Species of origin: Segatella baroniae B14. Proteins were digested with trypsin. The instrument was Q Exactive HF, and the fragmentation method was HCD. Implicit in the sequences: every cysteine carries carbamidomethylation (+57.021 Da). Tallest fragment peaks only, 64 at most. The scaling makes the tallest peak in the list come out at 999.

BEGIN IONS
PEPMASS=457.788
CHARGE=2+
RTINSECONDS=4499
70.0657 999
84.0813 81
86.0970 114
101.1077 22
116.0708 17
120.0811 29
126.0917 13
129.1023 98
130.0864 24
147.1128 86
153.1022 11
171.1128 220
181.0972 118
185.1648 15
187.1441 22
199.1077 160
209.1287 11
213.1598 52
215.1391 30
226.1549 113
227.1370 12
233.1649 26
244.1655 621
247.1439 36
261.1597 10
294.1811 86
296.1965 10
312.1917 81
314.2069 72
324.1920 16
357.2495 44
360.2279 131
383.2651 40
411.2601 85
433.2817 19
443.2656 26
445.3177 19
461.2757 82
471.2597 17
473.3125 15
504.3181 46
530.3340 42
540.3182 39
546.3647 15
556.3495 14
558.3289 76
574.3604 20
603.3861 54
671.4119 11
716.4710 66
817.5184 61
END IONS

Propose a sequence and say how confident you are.
PTLVFIPK 0.99

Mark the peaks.
imm. P (70.0657), y(2) (244.1655), a(2) (171.1128), b(2) (199.1077), int(LVF) (360.2279), b(2)-H2O (181.0972), imm. L/I (86.0970), y(2)-H2O (226.1549), y(1)-H2O (129.1023), y(1) (147.1128), b(3)-H2O (294.1811), b(4) (411.2601), int(TLVF) (461.2757), imm. K-NH3 (84.0813), b(3) (312.1917), b(5) (558.3289), int(TLV) (314.2069), y(6) (716.4710), y(7) (817.5184), y(5) (603.3861), int(LV) (213.1598), y(4) (504.3181), y(3) (357.2495), a(5) (530.3340), a(4) (383.2651), b(5)-H2O (540.3182), int(VF) (247.1439), int(TL) (215.1391), imm. F (120.0811), int(FI-CO) (233.1649), y(1)-NH3 (130.0864), imm. K (101.1077), int(TL-CO) (187.1441), int(LVFI) (473.3125), int(LV-CO) (185.1648), y(2)-NH3 (227.1370), b(6) (671.4119), int(FI) (261.1597), int(TLV-H2O) (296.1965)

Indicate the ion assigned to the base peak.
At m/z 70.0657 the ion is imm. P, which denotes the immonium ion of proline.

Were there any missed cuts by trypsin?
Zero missed sites.

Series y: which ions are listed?
y1, y2, y3, y4, y5, y6 and y7.